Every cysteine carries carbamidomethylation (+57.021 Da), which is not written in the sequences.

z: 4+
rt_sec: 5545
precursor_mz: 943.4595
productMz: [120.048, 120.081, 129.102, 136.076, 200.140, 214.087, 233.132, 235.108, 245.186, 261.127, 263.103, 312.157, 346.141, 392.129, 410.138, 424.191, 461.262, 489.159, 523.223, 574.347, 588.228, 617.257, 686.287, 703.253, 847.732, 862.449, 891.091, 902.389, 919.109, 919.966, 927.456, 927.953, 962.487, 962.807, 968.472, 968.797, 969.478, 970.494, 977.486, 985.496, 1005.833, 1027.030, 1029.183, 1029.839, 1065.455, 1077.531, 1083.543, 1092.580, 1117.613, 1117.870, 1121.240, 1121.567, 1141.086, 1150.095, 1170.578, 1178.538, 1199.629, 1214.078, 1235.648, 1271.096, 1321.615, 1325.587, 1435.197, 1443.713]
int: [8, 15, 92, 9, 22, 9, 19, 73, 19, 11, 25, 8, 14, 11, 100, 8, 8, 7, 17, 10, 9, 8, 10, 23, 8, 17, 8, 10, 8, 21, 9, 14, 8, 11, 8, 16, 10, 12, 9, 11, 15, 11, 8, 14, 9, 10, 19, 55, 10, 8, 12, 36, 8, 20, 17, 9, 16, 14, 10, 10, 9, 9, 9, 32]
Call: DFM(ox)LYAKPCCAVDPIENEEDRKKAVSNIN(deam)TLL
Certainty: leaning, 80%
Annotation:
immonium F	120.081
immonium Y	136.076
AK internal	200.140
M(ox)L-CO internal	233.132
a2	235.108
y2	245.186
M(ox)L internal	261.127
b2	263.103
VDP internal	312.157
b3-CH4SO	346.141
b3-H2O	392.129
b3	410.138
M(ox)LY internal	424.191
y4	461.262
PCCA internal	489.159
b4	523.223
y5	574.347
PCCAV internal	588.228
b5	686.287
PCCAVD internal	703.253
prec-CH4SO^4+	927.456
y25^3+	962.807
y27^3+	1029.183
y28^3+	1083.543
y19^2+	1092.580
y29^3+	1121.240
y29^3+ isotope	1121.567
y20-H2O^2+	1141.086
y20^2+	1150.095
y21^2+	1199.629
y25-NH3^2+	1435.197
y25^2+	1443.713

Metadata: Protease used: Asp-N. Fragmentation by HCD; spectra measured on Orbitrap Exploris 480.